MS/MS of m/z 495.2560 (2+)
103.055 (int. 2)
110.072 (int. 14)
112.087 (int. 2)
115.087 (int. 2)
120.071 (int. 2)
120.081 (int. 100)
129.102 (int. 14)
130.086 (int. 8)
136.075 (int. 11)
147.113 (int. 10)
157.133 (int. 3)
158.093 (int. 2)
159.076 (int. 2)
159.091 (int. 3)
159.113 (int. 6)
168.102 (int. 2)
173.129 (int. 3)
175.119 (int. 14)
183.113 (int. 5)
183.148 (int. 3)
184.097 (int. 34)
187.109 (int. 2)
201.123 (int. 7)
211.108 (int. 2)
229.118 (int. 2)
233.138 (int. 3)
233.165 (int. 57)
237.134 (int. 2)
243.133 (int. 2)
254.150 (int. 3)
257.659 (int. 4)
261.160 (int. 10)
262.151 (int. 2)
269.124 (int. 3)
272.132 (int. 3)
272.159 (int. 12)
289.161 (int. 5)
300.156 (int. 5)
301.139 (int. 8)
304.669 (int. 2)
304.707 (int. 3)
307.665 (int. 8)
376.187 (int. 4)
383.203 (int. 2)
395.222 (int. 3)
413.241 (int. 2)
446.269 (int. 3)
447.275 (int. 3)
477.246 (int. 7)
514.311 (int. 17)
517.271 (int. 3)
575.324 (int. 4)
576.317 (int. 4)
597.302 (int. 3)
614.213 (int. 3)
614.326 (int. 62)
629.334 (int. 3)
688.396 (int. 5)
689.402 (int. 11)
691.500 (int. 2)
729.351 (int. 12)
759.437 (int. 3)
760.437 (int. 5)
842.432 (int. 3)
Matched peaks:
immonium R-NH3: 112.087
immonium F: 120.081
y1-NH3: 158.093
y1: 175.119
int. LD-CO: 201.123
int. LD: 229.118
a2: 233.165
b2: 261.160
y2-NH3: 272.132
y2: 289.161
y4++: 307.665
b3: 376.187
y3: 517.271
y4-NH3: 597.302
y4: 614.326
y5: 729.351
y6: 842.432
Top hit: FLDPK[+100.0160]NR 99%
Precursor error: -0.4 ppm; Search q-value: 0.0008; Protein's organism: Mus musculus; Measured neutral mass: 988.497 Da; Order not shown by the fragments: none

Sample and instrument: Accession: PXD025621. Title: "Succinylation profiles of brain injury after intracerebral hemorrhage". Biological source: Mus musculus. Sample conditions: strain: C57BL/6; material: brain tissue; treatment: sham (saline injection); time: 3 days after surgery; extract: succinyllysine-enriched peptides. Enzyme: trypsin. MS/MS on Q Exactive HF, fragmentation by HCD.